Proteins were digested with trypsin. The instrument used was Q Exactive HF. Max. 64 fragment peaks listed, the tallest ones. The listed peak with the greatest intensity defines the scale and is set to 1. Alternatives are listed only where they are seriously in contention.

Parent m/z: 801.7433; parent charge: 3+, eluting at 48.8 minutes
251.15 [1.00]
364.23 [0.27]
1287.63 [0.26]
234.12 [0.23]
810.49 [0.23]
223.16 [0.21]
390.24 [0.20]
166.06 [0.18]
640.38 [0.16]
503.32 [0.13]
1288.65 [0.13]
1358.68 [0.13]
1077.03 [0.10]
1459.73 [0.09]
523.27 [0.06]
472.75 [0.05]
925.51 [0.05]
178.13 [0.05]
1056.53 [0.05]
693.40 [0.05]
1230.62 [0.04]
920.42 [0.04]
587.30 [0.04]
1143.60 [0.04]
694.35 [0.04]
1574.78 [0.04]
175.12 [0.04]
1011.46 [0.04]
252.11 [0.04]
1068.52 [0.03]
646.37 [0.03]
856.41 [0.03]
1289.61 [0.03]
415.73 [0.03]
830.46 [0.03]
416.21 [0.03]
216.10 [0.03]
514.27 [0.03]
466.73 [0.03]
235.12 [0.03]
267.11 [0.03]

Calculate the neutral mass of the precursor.
That works out to 2402.208 Da: (m/z − 1.00728) × 3.

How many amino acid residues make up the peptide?
Number of residues: 23.

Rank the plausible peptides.
LHLTVEHNTAGSSMDGLHIGSVK
Probability correct: 99%

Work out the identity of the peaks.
[(251.15, "b2"), (364.23, "b3"), (1287.63, "y13"), (810.49, "y8"), (223.16, "a2"), (390.24, "y4"), (640.38, "y6"), (503.32, "y5"), (1358.68, "y14"), (1077.03, "y21^2"), (1459.73, "y15"), (523.27, "b9^2"), (472.75, "b8^2"), (925.51, "y9"), (1056.53, "y10"), (693.40, "b6"), (1230.62, "y12"), (920.42, "y18^2"), (587.30, "b11^2"), (1143.60, "y11"), (252.11, "HN internal"), (1068.52, "y21-NH3^2"), (415.73, "b7^2"), (830.46, "b7"), (216.10, "NT internal"), (514.27, "b9-H2O^2"), (267.11, "EH internal")]

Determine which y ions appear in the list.
y4, y5, y6, y8, y9, y10, y11, y12, y13, y14, y15, y18 and y21.

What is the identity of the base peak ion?
At m/z 251.15: b2, corresponding to the first 2 residues (LH), charge 1+.

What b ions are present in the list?
b2, b3, b6, b7, b8, b9 and b11.